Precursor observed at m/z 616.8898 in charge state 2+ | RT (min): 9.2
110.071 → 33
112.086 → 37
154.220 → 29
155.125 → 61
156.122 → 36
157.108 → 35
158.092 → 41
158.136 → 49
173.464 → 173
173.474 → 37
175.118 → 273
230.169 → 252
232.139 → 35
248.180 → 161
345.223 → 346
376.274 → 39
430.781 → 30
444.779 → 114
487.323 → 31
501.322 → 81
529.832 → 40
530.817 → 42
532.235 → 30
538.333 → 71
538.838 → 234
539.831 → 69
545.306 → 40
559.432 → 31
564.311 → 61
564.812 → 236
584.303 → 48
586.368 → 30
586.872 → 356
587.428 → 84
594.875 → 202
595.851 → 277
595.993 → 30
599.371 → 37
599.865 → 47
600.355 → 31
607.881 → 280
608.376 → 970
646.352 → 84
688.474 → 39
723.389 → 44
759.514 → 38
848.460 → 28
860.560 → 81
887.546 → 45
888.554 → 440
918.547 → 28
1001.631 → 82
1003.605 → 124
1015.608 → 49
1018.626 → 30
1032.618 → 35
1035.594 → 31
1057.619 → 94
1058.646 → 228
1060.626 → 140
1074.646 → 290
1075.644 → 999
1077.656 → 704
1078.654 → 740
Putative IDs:
  (+229.16)-K(+229.16)TAELGR, high, 99%
Monoisotopic mass: 1231.7654 Da
Error: -0.3 ppm
Bonds covered: 6 of 6
Taxon: Chaetomium thermophilum
Observed mass: 1231.765 Da
Fragment annotation: immonium R-NH3 = 112.09 | y1-H2O = 157.11 | y1-NH3 = 158.09 | y1 = 175.12 | intact tag = 230.17 | y2 = 232.14 | y3 = 345.22 | b4²⁺ = 444.78 | b5²⁺ = 501.32 | b6²⁺ = 529.83 | y5 = 545.31 | a1 = 559.43 | b1 = 587.43 | precursor-H2O²⁺ = 607.88 | precursor-NH3²⁺ = 608.38 | y6 = 646.35 | b2 = 688.47 | b3 = 759.51 | a4 = 860.56 | b4 = 888.55 | b5 = 1001.63 | b6 = 1058.65

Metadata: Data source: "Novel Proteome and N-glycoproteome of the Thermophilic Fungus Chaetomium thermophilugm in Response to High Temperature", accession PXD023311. Sample species: Thermochaetoides thermophila. Sample details: strain: CGMCC 3.17990; material: mycelium; medium: CCM medium; time: 3 days growth; temperature: 30, 50 and 55 °C mixed in one TMT set; fraction: 14. Digestion of the proteins employed trypsin. The fragmentation method was HCD, and the measurements were made on Q Exactive Plus.